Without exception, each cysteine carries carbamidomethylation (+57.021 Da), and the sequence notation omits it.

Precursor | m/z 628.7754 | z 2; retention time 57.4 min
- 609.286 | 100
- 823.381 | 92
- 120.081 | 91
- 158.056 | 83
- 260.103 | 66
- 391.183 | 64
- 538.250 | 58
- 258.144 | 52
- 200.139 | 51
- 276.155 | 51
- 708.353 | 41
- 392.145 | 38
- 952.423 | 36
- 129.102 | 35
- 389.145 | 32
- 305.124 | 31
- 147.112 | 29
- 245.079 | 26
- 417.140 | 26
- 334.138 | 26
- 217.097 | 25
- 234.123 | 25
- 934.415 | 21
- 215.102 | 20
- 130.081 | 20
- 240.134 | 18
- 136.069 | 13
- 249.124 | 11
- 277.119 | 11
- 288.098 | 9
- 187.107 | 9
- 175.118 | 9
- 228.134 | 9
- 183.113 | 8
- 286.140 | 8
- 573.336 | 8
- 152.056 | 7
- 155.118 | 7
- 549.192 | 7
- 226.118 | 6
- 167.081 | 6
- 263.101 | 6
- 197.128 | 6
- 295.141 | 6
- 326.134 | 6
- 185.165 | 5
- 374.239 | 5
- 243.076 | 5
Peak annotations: y1 (147.112), y2 (276.155), y3 (391.183), y4 (538.250), y5 (609.286), y6 (708.353), y7 (823.381), y8 (952.423), b1 (158.056), b2 (305.124), b4 (549.192), y1-H2O (129.102), y2-H2O (258.144), y8-H2O (934.415), b2-NH3 (288.098), b3-NH3 (417.140), internal DV-CO (187.107), internal DV (215.102), internal FE-CO (249.124), internal FD (263.101), internal FE (277.119), internal DVA (286.140), internal AFD (334.138), internal FED (392.145), imm. F (120.081)
Putative peptide: (carb)-NFEDVAFDEK
ID confidence: fair, 75%
Could also be: another sequence or form (speculative, 25%)

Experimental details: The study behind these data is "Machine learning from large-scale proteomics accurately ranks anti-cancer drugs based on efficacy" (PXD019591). The sample was sourced from Homo sapiens. The sample: material: cancer cell line. The digest was prepared with trypsin. Acquired on Q Exactive Plus.